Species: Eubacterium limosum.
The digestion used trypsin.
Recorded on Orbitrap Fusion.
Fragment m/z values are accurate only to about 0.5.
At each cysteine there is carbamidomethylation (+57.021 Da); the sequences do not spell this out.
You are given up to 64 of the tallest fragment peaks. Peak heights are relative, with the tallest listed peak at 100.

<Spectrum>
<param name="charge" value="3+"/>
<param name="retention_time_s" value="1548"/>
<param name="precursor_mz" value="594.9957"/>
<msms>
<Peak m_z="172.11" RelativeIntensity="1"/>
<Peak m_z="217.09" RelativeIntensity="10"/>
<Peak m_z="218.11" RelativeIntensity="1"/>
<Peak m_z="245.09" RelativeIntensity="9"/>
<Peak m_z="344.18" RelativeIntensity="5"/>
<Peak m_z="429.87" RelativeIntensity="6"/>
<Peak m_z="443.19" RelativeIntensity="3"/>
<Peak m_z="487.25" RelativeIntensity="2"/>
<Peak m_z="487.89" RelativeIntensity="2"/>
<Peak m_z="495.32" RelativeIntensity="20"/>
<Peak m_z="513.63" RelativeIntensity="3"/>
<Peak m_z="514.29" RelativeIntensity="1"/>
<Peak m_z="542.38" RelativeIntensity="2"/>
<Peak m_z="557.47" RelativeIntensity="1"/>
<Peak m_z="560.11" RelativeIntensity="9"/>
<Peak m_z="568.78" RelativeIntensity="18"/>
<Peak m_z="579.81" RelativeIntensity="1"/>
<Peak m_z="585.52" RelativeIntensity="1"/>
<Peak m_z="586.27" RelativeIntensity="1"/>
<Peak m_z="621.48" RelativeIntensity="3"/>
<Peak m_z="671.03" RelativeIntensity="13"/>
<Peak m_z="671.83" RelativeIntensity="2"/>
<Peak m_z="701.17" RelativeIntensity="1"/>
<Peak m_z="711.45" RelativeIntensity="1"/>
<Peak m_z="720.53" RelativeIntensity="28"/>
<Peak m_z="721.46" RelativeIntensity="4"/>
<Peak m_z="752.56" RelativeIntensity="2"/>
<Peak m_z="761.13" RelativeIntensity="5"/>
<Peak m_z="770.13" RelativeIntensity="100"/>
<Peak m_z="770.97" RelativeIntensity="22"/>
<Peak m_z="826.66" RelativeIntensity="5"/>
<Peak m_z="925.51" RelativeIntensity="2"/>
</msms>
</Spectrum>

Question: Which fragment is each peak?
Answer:
429.87 → y7++
621.48 → y11++
671.03 → y12++ +V
720.53 → y13++ +V
770.13 → y14++ +V
513.63 → y14+++
826.66 → y15++ +I
245.09 → b2 +MI
344.18 → b3 +V
443.19 → b4 +V
542.38 → b5 +V
925.51 → b9
217.09 → a2

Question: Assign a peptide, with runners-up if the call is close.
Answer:
1) MIVVVKPGTPEEEVQK (confidence 99%)

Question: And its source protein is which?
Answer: 3-deoxy-7-phosphoheptulonate synthase (aroF, A0ABT5UUX8), residues 1 to 16; the same sequence is also encoded elsewhere (other genes: 2).

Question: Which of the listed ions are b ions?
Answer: b2, b3, b4, b5 and b9.